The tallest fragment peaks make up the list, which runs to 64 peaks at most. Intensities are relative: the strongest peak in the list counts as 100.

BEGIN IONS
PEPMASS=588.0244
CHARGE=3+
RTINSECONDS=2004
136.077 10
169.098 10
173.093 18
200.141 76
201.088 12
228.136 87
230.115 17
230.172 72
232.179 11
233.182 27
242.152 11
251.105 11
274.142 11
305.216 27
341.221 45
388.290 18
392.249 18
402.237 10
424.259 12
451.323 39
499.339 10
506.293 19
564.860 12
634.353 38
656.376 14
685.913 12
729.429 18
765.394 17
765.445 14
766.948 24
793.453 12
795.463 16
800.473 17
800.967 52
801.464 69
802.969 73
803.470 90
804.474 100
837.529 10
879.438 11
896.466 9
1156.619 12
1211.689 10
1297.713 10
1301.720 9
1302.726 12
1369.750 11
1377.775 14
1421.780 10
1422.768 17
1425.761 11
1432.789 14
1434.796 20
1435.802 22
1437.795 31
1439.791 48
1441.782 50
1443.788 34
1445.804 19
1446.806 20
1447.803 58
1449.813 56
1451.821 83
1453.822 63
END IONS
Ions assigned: 305.216 intact tag | 392.249 b1 | 451.323 y1 | 499.339 y3²⁺ | 506.293 b2 | 564.860 y4²⁺ | 634.353 b3 | 656.376 b6²⁺ | 685.913 y6²⁺ | 765.394 b4 | 879.438 b5
Interpretation: [TMTpro]-SNQMNK[TMTpro]K[TMTpro] (0.90)
Modifications: a TMTpro tag on the N-terminus, a TMTpro tag on K6 and a TMTpro tag on K7 | Calculated mass: 1761.0389 Da | Precursor mass error: +7.1 ppm | Share of listed intensity explained: 12% | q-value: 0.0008 | Taxon: Mus musculus

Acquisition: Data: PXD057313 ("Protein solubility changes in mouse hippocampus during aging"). The sample comes from Mus musculus. Experimental condition: run type: fraction series; material: hippocampus; fraction: 11. The protease used was trypsin. Tandem mass spectra were obtained on Orbitrap Exploris 480 by means of HCD fragmentation.